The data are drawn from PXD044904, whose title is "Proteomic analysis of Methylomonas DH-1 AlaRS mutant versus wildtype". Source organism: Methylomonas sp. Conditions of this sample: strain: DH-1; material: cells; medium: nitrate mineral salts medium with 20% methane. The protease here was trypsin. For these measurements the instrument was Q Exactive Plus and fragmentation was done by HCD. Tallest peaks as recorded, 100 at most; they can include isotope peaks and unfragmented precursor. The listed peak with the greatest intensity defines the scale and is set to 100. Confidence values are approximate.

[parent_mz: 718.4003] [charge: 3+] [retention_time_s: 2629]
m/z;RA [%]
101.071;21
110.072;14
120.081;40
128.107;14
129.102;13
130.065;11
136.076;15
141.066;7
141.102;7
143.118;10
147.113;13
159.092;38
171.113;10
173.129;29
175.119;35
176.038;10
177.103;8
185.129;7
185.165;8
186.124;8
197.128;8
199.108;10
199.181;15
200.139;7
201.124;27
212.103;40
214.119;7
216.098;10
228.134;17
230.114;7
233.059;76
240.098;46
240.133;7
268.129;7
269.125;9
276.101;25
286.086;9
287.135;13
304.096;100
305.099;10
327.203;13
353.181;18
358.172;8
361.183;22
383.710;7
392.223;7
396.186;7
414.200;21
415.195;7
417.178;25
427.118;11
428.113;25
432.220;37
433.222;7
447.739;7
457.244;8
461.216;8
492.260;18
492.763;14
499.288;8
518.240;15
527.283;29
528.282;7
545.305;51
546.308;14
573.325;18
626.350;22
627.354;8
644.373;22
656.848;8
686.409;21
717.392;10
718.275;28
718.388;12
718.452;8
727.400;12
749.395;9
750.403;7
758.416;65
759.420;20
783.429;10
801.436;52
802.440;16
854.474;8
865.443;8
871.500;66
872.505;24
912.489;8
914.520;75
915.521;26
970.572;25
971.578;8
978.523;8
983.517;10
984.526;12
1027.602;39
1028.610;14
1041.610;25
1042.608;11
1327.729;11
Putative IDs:
#1 VTPTSQIVGTQAVLNVLAGER (99%)
Modifications: none
Molecular formula: C93H161N27O31
Calculated monoisotopic mass: 2152.1852 Da
Share of listed intensity explained: 35%
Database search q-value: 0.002
Neutral mass: 2152.179 Da
Peptide ends: one end was not made by the enzyme
Identified fragments: 101.071 Imm-Q, 173.129 a2, 175.119 y1, 201.124 b2, 287.135 y2-NH3, 327.203 internal-VLN, 358.172 internal-GTQA, 361.183 y3, 414.200 internal-PTSQ, 415.195 y4-NH3, 432.220 y4, 433.222 y4+i, 527.283 internal-PTSQI, 528.282 internal-PTSQI+i, 545.305 y5, 546.308 y5+i, 626.350 internal-PTSQIV, 627.354 internal-PTSQIV+i, 644.373 y6, 727.400 b7, 758.416 y7, 759.420 y7+i, 854.474 y8-NH3, 871.500 y8, 872.505 y8+i, 970.572 y9, 971.578 y9+i, 1041.610 y10, 1042.608 y10+i, 1327.729 y13